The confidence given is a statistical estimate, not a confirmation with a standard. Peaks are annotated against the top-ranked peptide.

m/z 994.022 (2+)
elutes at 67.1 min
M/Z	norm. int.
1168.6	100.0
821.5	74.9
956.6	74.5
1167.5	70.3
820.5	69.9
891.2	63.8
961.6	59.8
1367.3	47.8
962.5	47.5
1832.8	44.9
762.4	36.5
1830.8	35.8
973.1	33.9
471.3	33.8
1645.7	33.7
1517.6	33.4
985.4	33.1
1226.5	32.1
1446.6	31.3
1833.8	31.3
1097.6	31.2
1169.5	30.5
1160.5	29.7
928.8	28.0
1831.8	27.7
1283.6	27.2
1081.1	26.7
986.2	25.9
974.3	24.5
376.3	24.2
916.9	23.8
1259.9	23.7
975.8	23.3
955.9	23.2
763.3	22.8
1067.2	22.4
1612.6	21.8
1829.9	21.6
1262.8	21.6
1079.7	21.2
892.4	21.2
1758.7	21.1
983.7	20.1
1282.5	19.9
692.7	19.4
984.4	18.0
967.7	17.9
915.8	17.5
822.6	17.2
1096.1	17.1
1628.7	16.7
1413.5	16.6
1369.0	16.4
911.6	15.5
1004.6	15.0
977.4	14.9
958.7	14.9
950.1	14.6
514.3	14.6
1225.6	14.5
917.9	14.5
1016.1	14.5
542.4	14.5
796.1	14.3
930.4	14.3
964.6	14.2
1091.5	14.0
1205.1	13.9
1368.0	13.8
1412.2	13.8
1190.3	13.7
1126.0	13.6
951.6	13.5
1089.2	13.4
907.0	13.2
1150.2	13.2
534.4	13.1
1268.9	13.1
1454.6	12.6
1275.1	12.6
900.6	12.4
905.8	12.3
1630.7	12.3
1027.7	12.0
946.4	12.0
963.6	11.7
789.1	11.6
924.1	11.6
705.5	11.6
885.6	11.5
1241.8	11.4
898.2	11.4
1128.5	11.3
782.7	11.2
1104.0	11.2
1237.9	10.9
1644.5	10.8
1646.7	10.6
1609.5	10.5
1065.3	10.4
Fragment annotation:
| m/z | ion |
|---|---|
| 376.3 | y1 |
| 534.4 | y3 |
| 762.4 | y4 |
| 891.2 | y5 |
| 1004.6 | y6 |
| 1167.5 | y7 |
| 1282.5 | y8 |
| 471.3 | b2 |
| 542.4 | b3 |
| 705.5 | b4 |
| 820.5 | b5 |
| 1225.6 | b8 |
| 514.3 | a3 |
| 985.4 | parent-18^2 |
| 763.3 | y4 isotope |
Peptide matches:
1) [+229.1629]-IQAYDYLEC[+125.0477]SAK[+229.1629]	0.99
Modified residues: a TMT 6/10/11-plex tag on the N-terminus, N-ethylmaleimide on C9 and a TMT 6/10/11-plex tag on K12 | Calculated mass: 1986.0174 Da | Explained intensity: 20% | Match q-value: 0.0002 | Precursor neutral mass: 1986.029 Da | Order not shown by the fragments: I1-Q2, S10-A11

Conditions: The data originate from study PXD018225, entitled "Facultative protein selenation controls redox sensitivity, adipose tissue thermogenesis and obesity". Sample origin: Mus musculus. Digestion was done with trypsin. Measured on LTQ Orbitrap Velos (CID). Fragments were measured at unit resolution, so match them within 0.5 m/z.